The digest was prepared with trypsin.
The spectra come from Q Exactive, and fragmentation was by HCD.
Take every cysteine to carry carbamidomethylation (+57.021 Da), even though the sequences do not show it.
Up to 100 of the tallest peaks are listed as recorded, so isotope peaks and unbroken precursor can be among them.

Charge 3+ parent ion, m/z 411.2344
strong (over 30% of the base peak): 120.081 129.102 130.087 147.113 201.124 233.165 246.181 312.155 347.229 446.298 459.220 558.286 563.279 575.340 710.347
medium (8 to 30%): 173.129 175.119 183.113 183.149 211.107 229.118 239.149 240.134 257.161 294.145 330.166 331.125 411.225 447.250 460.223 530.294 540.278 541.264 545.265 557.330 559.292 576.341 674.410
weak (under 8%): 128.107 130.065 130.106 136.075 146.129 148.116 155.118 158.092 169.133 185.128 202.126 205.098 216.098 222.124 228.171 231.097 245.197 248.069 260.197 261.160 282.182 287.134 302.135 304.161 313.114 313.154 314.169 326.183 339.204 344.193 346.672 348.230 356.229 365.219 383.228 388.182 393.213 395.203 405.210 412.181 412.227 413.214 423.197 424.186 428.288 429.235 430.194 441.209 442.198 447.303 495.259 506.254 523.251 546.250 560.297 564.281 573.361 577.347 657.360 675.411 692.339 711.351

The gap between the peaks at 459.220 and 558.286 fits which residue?
Measured gap 99.066 versus residue mass 99.068: a match to valine (V).

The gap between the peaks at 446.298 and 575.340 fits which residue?
A difference of 129.042 is observed; it matches glutamate (E), residue mass 129.043.

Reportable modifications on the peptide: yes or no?
None.

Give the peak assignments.
147.113 y1
246.181 y2
347.229 y3
446.298 y4
575.340 y5
674.410 y6
257.161 b2
344.193 b3
459.220 b4
558.286 b5
657.360 b6
129.102 y1-H2O
130.087 y1-NH3
228.171 y2-H2O
428.288 y4-H2O
557.330 y5-H2O
239.149 b2-H2O
240.134 b2-NH3
120.081 b2-H2O^2
326.183 b3-H2O
441.209 b4-H2O
442.198 b4-NH3
540.278 b5-H2O
541.264 b5-NH3
530.294 a5
173.129 internal-VT-CO
183.113 internal-VT-H2O
201.124 internal-VT
211.107 internal-VE-H2O
216.098 internal-QS
229.118 internal-VE
302.135 internal-SDV
312.155 internal-EVT-H2O
313.114 internal-QSD-H2O
314.169 internal-DVV
330.166 internal-EVT
331.125 internal-QSD
429.235 internal-VEVT
430.194 internal-QSDV
130.106 y1-H2O isotope
148.116 y1 isotope
202.126 internal-VT isotope
348.230 y3 isotope
447.303 y4 isotope
460.223 b4 isotope
559.292 b5 isotope
560.297 b5 2nd isotope
576.341 y5 isotope
577.347 y5 2nd isotope
675.411 y6 isotope

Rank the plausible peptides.
KQSDVVEVTVK - near certain

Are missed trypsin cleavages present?
1 found, after K1.

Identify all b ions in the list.
b2, b3, b4, b5 and b6.